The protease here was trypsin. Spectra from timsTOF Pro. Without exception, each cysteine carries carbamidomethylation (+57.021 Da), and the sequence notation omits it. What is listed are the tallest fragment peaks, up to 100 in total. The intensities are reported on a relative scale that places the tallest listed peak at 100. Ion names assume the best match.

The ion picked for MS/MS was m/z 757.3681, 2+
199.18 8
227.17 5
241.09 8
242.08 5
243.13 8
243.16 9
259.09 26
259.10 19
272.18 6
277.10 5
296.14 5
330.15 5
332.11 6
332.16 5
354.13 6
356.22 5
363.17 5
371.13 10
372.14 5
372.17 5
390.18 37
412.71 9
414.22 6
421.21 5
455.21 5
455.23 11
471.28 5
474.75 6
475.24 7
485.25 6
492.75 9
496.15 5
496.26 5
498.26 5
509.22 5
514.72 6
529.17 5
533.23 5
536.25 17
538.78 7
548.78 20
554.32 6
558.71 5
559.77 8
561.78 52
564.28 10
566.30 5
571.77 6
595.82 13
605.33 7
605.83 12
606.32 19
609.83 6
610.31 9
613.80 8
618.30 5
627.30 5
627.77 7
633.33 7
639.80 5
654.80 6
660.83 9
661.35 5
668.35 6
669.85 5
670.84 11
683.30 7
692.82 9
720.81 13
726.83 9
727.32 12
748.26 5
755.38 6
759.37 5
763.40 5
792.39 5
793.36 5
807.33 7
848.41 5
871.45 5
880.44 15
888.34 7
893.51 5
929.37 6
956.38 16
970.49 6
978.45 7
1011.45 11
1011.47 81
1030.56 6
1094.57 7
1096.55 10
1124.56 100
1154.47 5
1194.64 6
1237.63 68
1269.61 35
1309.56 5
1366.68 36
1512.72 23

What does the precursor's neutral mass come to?
A neutral mass of 1512.722 Da follows from (m/z − 1.00728) × 2.

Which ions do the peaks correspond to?
y2 277.10, y3 390.18, y12 1269.61, b6 633.33, b9 848.41, b10 1011.47, b11 1124.56, b12 1237.63, b13 1366.68, y2-H2O 259.10, y3-H2O 372.17, b12-H2O²⁺ 610.31, a6 605.33, a11 1096.55

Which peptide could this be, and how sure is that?
#1 MIGPHPTGGYILEE - confident, 99%